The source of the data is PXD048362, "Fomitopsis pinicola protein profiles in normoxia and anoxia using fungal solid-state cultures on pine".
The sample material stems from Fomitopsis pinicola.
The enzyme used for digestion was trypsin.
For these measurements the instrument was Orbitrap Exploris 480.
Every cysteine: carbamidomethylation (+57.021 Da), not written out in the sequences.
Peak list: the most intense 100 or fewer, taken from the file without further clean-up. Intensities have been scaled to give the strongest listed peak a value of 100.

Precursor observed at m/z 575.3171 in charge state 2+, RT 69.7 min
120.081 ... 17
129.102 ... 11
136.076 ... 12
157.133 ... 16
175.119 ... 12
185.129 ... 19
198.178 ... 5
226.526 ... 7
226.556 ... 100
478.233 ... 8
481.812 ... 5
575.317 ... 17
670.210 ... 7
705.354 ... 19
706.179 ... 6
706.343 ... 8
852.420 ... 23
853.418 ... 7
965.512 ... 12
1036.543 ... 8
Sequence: LALFNLSESR
Confidence: 0.99
Chemical formula: C51H84N14O16 | Monoisotopic mass: 1148.6190 Da | Precursor error: +0.6 ppm | Explained intensity: 47% | Bond coverage: 5 of 9 | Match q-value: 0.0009 | Residues whose order the peaks leave open: N5-S9
Assignments:
- Imm-F, 120.081
- a2, 157.133
- y1, 175.119
- b2, 185.129
- precursor++, 575.317
- y6, 705.354
- y7, 852.420
- y7 iso1, 853.418
- y8, 965.512
- y9, 1036.543